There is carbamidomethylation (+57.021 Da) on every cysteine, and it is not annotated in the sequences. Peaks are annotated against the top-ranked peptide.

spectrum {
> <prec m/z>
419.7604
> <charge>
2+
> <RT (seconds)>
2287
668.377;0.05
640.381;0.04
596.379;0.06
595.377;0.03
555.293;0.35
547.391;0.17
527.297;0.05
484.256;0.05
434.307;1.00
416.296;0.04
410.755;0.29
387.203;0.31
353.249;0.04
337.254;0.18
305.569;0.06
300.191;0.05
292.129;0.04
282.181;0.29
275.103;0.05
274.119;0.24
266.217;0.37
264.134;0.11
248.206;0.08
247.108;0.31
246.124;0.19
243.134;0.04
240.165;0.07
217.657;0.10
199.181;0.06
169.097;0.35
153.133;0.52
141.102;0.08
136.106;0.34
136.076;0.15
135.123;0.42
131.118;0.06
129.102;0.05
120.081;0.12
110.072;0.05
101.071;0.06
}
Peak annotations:
153.133: y_1
266.217: y_2
337.254: y_3
434.307: y_4
217.657: y_4 2+
547.391: y_5
292.129: b_2
135.123: y_1-H2O
136.106: y_1-NH3
248.206: y_2-H2O
416.296: y_4-H2O
274.119: b_2-H2O
275.103: b_2-NH3
387.203: b_3-H2O
484.256: b_4-H2O
555.293: b_5-H2O
668.377: b_6-H2O
101.071: a_1
264.134: a_2
410.755: parent-H2O 2+
141.102: int. PA-CO
169.097: int. PA
282.181: int. LPA
136.076: Y immonium
Proposed peptide: QYLPALK[+6.0201]
Confidence in the match: secure
Modified residues: a heavy SILAC label on K7; Backbone bonds with an ion: 5 of 6; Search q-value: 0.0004; Residues the ladder does not order: Q1-Y2

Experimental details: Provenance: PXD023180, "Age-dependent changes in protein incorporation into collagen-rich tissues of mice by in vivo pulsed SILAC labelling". Organism(s): Mus musculus. Experimental condition: treatment: pulsed SILAC heavy lysine diet. Digestion was done with trypsin. Fragmentation technique: HCD.